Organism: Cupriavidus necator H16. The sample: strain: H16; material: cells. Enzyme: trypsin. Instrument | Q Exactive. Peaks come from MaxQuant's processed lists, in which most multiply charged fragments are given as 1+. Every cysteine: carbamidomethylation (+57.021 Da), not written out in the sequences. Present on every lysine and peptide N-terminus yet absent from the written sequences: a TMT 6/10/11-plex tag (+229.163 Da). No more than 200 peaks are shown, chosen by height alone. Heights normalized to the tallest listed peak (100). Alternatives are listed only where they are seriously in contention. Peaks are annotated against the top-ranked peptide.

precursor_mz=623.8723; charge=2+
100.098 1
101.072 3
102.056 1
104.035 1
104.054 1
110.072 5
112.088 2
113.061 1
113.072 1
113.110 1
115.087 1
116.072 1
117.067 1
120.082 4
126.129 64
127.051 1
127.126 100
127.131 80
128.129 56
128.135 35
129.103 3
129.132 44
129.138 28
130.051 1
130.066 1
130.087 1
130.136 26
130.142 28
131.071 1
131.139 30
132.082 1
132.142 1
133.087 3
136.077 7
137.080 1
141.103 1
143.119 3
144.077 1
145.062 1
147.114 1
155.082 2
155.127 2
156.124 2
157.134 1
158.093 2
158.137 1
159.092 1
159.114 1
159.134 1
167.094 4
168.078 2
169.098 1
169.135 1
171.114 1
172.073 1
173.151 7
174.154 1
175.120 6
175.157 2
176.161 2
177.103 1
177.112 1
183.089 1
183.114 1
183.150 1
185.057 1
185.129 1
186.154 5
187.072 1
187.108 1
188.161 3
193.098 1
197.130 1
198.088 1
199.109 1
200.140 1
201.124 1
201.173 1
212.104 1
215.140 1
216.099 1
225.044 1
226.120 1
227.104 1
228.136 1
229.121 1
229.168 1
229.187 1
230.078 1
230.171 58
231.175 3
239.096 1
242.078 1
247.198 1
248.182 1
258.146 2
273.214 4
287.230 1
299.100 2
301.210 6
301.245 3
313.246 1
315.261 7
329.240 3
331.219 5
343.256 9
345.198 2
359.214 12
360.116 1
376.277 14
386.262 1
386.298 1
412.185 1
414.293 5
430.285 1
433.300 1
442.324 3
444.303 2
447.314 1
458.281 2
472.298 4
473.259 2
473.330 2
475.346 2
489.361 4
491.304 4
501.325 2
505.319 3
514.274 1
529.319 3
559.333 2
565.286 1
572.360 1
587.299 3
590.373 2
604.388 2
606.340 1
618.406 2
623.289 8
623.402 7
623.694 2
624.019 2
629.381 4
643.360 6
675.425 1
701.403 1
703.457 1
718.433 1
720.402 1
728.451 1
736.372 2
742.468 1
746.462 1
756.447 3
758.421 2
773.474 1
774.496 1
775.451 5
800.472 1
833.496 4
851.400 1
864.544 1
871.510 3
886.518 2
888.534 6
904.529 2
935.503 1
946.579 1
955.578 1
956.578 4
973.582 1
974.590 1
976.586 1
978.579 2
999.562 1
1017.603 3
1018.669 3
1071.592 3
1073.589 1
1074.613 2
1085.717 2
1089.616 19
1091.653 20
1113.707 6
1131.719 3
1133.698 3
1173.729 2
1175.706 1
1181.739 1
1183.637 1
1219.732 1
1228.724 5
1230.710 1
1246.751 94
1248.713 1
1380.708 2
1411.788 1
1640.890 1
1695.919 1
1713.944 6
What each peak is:
491.304	y2
604.388	y3
718.433	y4
775.451	y5
888.534	y6
359.214	b1
472.298	b2
529.319	b3
643.360	b4
756.447	b5
1113.707	b6
701.403	y4-17
758.421	y5-17
871.510	y6-17
331.219	a1
444.303	a2
501.325	a3
728.451	a5
1085.717	a6
1246.751	precursor
102.056	immonium E
230.171	cleaved tag
126.129	reporter
127.126	reporter
127.131	reporter
128.129	reporter
128.135	reporter
129.132	reporter
129.138	reporter
130.136	reporter
130.142	reporter
131.139	reporter
132.142	reporter+i
231.175	cleaved tag+i
Call: ELGNLKD (90%)
Precursor error: -2.7 ppm | Bonds covered: 6 of 6 | Species: Cupriavidus necator